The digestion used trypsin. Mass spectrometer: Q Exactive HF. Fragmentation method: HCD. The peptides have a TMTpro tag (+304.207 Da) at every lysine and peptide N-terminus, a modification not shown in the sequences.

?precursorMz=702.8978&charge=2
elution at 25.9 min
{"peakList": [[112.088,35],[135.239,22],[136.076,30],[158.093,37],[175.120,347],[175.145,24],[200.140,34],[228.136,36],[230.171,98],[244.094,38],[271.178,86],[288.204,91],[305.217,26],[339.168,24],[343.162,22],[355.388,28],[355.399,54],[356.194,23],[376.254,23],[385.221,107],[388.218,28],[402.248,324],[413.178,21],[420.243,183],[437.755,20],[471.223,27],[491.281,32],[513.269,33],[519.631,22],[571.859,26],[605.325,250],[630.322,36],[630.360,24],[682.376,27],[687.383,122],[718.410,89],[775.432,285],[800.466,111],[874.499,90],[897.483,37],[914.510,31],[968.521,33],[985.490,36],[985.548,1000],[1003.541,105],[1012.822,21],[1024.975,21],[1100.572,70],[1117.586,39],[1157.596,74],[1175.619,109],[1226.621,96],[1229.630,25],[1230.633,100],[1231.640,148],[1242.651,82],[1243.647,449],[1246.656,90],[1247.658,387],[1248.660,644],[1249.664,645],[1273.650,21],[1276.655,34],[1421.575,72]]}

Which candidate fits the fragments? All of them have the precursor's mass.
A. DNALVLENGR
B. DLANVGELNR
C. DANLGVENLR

C
Number of matched b and y ions: 7 for A, 8 for B and 16 for C.

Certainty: 99%
Annotated peaks:
| m/z | ion |
|---|---|
| 985.55 | y9 |
| 175.12 | y1 |
| 402.25 | y3 |
| 775.43 | b5 |
| 605.33 | b3 |
| 420.24 | b1 |
| 687.38 | y6 |
| 800.47 | y7 |
| 385.22 | y3-NH3 |
| 1003.54 | b7 |
| 288.20 | y2 |
| 874.50 | b6 |
| 718.41 | b4 |
| 271.18 | y2-NH3 |
| 1117.59 | b8 |
| 244.09 | internal EN |
| 897.48 | y8-NH3 |
| 158.09 | y1-NH3 |
| 228.14 | internal NL |
| 112.09 | R-NH3 immonium |
| 200.14 | internal NL-CO |
| 968.52 | y9-NH3 |
| 491.28 | b2 |
| 914.51 | y8 |
| 305.22 | tag ion |
| 630.36 | y5 |
| 356.19 | internal ANLG |
| 343.16 | internal VEN |